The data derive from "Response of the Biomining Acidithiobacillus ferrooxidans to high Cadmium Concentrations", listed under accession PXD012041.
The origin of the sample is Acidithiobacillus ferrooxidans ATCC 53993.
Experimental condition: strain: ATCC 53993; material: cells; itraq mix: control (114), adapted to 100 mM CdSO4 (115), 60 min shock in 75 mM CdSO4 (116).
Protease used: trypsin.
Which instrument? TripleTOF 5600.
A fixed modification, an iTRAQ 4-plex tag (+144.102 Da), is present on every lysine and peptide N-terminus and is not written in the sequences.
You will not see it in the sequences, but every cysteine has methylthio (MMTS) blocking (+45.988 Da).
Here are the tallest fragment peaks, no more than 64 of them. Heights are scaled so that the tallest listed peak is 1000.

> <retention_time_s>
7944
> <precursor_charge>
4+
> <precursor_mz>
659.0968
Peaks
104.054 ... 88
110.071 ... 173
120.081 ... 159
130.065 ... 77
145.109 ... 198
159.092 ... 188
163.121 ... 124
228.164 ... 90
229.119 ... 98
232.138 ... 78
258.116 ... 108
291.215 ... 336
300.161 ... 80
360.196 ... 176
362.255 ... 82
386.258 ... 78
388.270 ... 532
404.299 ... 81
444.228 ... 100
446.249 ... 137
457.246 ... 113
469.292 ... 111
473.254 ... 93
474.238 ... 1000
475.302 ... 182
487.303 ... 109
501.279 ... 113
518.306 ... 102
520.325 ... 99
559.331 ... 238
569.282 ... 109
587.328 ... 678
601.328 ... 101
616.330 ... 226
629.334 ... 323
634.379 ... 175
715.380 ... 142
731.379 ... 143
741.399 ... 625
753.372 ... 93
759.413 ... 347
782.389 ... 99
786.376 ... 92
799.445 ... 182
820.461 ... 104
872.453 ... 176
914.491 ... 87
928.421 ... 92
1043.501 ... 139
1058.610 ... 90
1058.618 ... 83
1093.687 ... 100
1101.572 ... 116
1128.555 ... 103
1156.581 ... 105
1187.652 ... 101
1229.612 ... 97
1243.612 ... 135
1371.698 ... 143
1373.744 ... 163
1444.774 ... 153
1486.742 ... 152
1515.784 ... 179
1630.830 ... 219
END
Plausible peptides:
#1 SQNLATMIDAAWENRAEISPK (very strong)
Calculated monoisotopic mass: 2632.3523 Da
Precursor error: +2.2 ppm
Cleavages seen: 15 of 20
Protein: 2,3,4,5-tetrahydropyridine-2,6-dicarboxylate N-succinyltransferase (dapD, A0A2W1K3Z8)
Protein positions: 2-22
Residues whose order the peaks leave open: A5-T6, N14-I18
Peak labels:
291.215 → y1
388.270 → y2
475.302 → y3
1058.610 → y8
1187.652 → y9
1373.744 → y10
1444.774 → y11
1515.784 → y12
1630.830 → y13
872.453 → y14^2+
232.138 → b1
360.196 → b2
474.238 → b3
587.328 → b4
759.413 → b6
741.399 → b6-18
1243.612 → b11-17
446.249 → a3
559.331 → a4
229.119 → ID internal
104.054 → imm. M
159.092 → imm. W
145.109 → whole tag